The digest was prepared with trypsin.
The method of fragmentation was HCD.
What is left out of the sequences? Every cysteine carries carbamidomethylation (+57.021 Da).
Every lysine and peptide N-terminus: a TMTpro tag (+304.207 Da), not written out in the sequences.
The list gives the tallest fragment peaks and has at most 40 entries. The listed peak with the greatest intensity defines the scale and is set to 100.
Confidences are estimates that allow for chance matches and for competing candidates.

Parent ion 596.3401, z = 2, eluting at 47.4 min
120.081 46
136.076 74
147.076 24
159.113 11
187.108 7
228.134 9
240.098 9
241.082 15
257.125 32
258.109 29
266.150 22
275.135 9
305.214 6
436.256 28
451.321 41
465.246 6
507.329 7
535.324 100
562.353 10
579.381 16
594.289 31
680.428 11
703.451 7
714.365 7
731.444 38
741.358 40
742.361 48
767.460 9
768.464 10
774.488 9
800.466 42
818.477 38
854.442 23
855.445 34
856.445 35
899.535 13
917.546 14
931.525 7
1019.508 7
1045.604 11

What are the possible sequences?
MVPVSVQQ
P(correct): 0.99

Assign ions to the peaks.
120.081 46 unknown
136.076 74 unknown
147.076 24 y1
159.113 11 unknown
187.108 7 unknown
228.134 9 unknown
240.098 9 unknown
241.082 15 unknown
257.125 32 y2-H2O
258.109 29 y2-NH3
266.150 22 unknown
275.135 9 y2
305.214 6 cleaved tag
436.256 28 b1
451.321 41 unknown
465.246 6 unknown
507.329 7 a2
535.324 100 b2
562.353 10 unknown
579.381 16 unknown
594.289 31 unknown
680.428 11 unknown
703.451 7 a4
714.365 7 unknown
731.444 38 b4
741.358 40 unknown
742.361 48 unknown
767.460 9 unknown
768.464 10 unknown
774.488 9 unknown
800.466 42 b5-H2O
818.477 38 b5
854.442 23 unknown
855.445 34 unknown
856.445 35 unknown
899.535 13 b6-H2O
917.546 14 b6
931.525 7 unknown
1019.508 7 unknown
1045.604 11 b7

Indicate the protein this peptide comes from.
Programmed cell death 6-interacting protein (Pdcd6ip, Q9WU78), residues 358 to 365.